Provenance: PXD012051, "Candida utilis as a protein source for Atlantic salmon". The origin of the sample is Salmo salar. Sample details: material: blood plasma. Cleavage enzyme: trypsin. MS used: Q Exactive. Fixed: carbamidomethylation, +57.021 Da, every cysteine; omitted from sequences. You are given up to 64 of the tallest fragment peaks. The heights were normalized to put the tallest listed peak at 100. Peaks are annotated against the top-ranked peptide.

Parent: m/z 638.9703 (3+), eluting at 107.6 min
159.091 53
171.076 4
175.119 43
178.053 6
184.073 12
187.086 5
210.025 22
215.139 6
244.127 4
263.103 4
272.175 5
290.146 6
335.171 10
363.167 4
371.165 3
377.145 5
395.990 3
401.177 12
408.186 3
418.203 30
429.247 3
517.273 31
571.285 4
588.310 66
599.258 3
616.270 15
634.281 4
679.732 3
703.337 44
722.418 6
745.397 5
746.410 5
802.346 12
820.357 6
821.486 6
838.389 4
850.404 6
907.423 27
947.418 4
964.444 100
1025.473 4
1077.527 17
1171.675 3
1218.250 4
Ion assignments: 175.119 [y1] | 290.146 [y2] | 418.203 [y3] | 517.273 [y4] | 588.310 [y5] | 703.337 [y6] | 850.404 [y7] | 907.423 [y8] | 964.444 [y9] | 1077.527 [y10] | 363.167 [b4] | 401.177 [y3-17] | 571.285 [y5-17] | 947.418 [y9-17] | 634.281 [b7-18] | 820.357 [b8-18] | 335.171 [a4] | 263.103 [internal-FD] | 377.145 [internal-GGFD] | 159.091 [W immonium]
Putative peptide: TGGFSTTWIGGFDAVQDR
Match confidence: confident
Also possible: none found
PTMs: none
Calculated monoisotopic mass: 1913.8908 Da
Intensity explained: 76%
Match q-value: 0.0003
Neutral mass: 1913.889 Da